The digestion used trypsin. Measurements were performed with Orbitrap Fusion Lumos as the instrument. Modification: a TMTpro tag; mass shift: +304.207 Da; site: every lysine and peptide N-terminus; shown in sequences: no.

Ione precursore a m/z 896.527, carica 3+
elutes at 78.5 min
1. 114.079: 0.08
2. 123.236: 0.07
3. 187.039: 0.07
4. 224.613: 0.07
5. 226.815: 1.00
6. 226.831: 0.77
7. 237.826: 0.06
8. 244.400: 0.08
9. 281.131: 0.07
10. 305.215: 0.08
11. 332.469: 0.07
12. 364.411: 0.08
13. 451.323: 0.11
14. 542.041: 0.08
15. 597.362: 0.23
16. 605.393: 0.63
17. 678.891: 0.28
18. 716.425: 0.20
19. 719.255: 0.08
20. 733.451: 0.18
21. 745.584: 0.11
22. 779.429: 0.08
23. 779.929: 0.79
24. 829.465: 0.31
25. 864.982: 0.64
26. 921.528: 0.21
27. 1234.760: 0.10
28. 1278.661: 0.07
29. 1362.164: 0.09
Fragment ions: cleaved tag (305.215); y1 (451.323); b6 2+ (597.362); y3 (605.393); b7 2+ (678.891); y4-NH3 (716.425); y4 (733.451); b8 2+ (779.929); b9 2+ (829.465); b10 2+ (864.982); b11 2+ (921.528)
Peptide call: GKGNVEYW[+15.9949]VALIQPGK
Probability correct: 90%
Chemical formula: C106[13C]21H202N24[15N]6O32
Backbone bonds with an ion: 9 of 15
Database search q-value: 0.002
Residues the ladder does not order: G1-E6, P14-G15